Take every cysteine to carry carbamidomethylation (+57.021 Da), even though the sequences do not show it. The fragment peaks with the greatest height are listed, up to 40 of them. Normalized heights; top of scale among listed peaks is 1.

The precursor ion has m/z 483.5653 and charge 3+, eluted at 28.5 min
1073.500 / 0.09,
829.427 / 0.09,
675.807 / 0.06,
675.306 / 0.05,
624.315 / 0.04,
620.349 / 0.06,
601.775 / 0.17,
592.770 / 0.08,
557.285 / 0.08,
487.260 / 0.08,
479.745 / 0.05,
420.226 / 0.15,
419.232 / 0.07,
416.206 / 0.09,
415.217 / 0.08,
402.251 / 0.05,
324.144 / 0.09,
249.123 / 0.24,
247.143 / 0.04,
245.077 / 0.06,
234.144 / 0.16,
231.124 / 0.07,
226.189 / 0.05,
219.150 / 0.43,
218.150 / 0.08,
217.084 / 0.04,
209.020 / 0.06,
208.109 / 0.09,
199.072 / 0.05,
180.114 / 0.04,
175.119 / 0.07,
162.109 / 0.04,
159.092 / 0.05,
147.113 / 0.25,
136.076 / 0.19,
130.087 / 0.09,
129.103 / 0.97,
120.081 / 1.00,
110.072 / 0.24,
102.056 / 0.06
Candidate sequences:
- VFEDESGKHWSK (almost certain)
Modifications: none
Calculated mass: 1447.6732 Da
Mass error: +0.6 ppm
Protein: D-aminoacyl-tRNA deacylase 1 (DTD1, Q8TEA8)
Residues: 54-65
Taxon: Homo sapiens
Observed mass: 1447.674 Da
Residues whose order the peaks leave open: S6-K8
Ions assigned:
1073.500 / 0.09 = y9,
829.427 / 0.09 = y7,
675.807 / 0.06 = y11^2 iso1,
675.306 / 0.05 = y11^2,
624.315 / 0.04 = ?,
620.349 / 0.06 = ?,
601.775 / 0.17 = y10^2,
592.770 / 0.08 = y10-H2O^2,
557.285 / 0.08 = y4,
487.260 / 0.08 = ?,
479.745 / 0.05 = y8^2,
420.226 / 0.15 = y3,
419.232 / 0.07 = ?,
416.206 / 0.09 = ?,
415.217 / 0.08 = y7^2,
402.251 / 0.05 = ?,
324.144 / 0.09 = internal-HW,
249.123 / 0.24 = ?,
247.143 / 0.04 = b2,
245.077 / 0.06 = internal-ED,
234.144 / 0.16 = y2,
231.124 / 0.07 = ?,
226.189 / 0.05 = ?,
219.150 / 0.43 = a2,
218.150 / 0.08 = ?,
217.084 / 0.04 = internal-ES,
209.020 / 0.06 = ?,
208.109 / 0.09 = ?,
199.072 / 0.05 = internal-ES-H2O,
180.114 / 0.04 = ?,
175.119 / 0.07 = ?,
162.109 / 0.04 = ?,
159.092 / 0.05 = immonium W,
147.113 / 0.25 = y1,
136.076 / 0.19 = ?,
130.087 / 0.09 = y1-NH3,
129.103 / 0.97 = y1-H2O,
120.081 / 1.00 = immonium F,
110.072 / 0.24 = immonium H,
102.056 / 0.06 = immonium E

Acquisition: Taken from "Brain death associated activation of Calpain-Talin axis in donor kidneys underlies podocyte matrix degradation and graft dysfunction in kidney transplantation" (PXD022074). The sample was sourced from Homo sapiens. Conditions of this sample: run type: fraction series; material: kidney cortex biopsy, pooled; fraction: gel slice 19. For digestion, trypsin was used. These spectra were measured on Q Exactive HF.